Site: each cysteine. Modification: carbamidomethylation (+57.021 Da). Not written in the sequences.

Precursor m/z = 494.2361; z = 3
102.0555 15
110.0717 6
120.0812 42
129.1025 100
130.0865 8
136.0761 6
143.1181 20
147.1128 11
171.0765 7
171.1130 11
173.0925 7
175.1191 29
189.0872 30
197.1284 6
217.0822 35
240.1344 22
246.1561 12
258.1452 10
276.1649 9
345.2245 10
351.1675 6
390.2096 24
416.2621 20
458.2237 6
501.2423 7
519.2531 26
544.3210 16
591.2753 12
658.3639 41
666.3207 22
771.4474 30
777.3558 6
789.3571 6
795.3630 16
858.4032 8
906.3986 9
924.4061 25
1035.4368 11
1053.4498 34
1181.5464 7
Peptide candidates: not identified

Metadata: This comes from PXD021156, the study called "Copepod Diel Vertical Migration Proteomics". The digestion used trypsin. Instrument used: Q Exactive. Fragmentation used: HCD.